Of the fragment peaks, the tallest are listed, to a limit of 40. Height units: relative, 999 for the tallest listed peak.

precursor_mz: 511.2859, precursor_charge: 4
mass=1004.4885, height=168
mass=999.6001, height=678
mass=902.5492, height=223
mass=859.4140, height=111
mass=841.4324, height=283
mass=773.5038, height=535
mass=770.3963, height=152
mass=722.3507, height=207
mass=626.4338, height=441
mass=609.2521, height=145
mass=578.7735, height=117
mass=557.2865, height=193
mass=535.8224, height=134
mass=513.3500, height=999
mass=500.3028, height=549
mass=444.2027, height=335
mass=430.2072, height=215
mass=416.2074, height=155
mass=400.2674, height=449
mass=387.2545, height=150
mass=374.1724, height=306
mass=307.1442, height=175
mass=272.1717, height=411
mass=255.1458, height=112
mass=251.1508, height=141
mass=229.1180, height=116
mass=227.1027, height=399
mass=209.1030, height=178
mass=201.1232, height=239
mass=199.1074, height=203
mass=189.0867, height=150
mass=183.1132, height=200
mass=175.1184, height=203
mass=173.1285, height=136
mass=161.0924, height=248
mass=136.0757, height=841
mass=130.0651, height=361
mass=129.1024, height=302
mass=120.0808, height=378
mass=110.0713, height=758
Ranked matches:
- LNEDHLLHAPEFIIKPR (confidence 0.98)
Precursor error: +1.8 ppm
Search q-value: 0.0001
Protein match: Myomesin-1 (Myom1, Q62234)
Location: 249-265
Measured neutral mass: 2041.114 Da
Order not fixed by the main ion series: L1-L6, L7-H8
Fragment annotation:
imm(H): 110.07
imm(F): 120.08
y1: 175.12
internal-PE-CO: 199.11
internal-HA: 209.10
internal-PE: 227.10
internal-HL: 251.15
y2-NH3: 255.15
y2: 272.17
internal-PEF: 374.17
y6²⁺: 387.25
y3: 400.27
y8²⁺: 500.30
y4: 513.35
y9²⁺: 535.82
y5: 626.43
b6: 722.35
y6: 773.50
y7: 902.55
y8: 999.60
Probable second peptide in the scan: TSLDLYANVIHC[Carbamidomethyl]K/3 at m/z 511.93, with b2 189.09, y2 307.14, y3 444.20, y4 557.29, y6 770.40, y7 841.43

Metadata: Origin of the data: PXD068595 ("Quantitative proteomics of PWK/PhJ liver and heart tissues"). The sample comes from Mus musculus. The sample: strain: PWK/PhJ; material: heart. The protease here was trypsin. Tandem mass spectra were obtained on Orbitrap Exploris 480 by means of HCD fragmentation.